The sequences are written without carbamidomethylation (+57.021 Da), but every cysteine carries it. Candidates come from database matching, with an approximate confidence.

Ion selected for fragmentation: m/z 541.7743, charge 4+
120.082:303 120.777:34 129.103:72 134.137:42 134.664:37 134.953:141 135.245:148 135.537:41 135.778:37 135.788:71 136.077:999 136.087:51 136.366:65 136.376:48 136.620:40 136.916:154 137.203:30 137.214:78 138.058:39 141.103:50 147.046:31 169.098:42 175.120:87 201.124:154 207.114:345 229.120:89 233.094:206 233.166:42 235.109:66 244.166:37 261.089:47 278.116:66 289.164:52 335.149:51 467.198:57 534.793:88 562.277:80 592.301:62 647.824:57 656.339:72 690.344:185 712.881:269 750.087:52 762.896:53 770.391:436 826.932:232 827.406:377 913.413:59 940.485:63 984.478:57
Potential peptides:
1) YNSFIDLQDKLHQNICR: confident, 99%
Mods: only the fixed ones
Chemical formula: C94H146N28O29S
Intensity explained: 69%
Residues the ladder does not order: Y1-N2, S3-F4, N14-I15
What each peak is:
imm F 120.082
imm Y 136.077
y1+ 175.120
int. ID-CO 201.124
int. SF-CO 207.114
int. ID 229.120
int. SF 235.109
b2-NH3+ 261.089
b2+ 278.116
y2+ 335.149
y8++ 534.793
y4+ 562.277
y9++ 592.301
y10-NH3++ 647.824
y10++ 656.339
y5+ 690.344
y11++ 712.881
y12++ 770.391
y13++ 826.932
y6+ 827.406
y7+ 940.485

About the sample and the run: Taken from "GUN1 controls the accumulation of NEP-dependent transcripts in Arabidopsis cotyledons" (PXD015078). Derived from Arabidopsis thaliana. The sample: strain: Col-0; genotype: wild type; material: seedlings (cotyledons); treatment: lincomycin; time: 6 days after sowing; extract: soluble protein fraction. Protease: trypsin. Measurements were performed with Q Exactive as the instrument.